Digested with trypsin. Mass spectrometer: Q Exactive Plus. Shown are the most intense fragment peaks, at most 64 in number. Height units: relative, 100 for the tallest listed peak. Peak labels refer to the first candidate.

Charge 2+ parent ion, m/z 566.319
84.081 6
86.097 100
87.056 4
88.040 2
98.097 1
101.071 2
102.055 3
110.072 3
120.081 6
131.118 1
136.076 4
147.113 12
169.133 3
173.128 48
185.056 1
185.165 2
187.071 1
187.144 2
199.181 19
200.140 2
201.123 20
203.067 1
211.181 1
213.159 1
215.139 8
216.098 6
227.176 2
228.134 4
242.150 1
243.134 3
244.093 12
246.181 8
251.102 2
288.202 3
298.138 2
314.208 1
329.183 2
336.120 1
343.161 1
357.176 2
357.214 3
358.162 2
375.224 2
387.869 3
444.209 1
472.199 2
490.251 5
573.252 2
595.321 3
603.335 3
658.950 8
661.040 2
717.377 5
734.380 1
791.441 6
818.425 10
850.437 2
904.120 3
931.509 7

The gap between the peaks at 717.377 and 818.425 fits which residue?
Measured gap 101.048 versus residue mass 101.048: a match to threonine (T).

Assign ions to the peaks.
147.113 -> y1, 246.181 -> y2, 375.224 -> y3, 490.251 -> y4, 603.335 -> y5, 717.377 -> y6, 818.425 -> y7, 931.509 -> y8, 201.123 -> b2, 314.208 -> b3, 357.214 -> y3-H2O, 173.128 -> a2, 187.144 -> int(LT-CO), 199.181 -> int(LL-CO), 200.140 -> int(NL-CO), 215.139 -> int(LT), 216.098 -> int(TN), 227.176 -> int(LL), 228.134 -> int(NL), 329.183 -> int(LTN), 343.161 -> int(NLD), 358.162 -> int(LDE), 444.209 -> int(TNLD), 84.081 -> imm(K-NH3), 86.097 -> imm(L/I), 87.056 -> imm(N), 88.040 -> imm(D), 102.055 -> imm(E)

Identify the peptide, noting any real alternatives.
{"SLLTNLDEVK": "99%"}

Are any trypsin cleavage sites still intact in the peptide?
None.

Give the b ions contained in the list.
b2 and b3.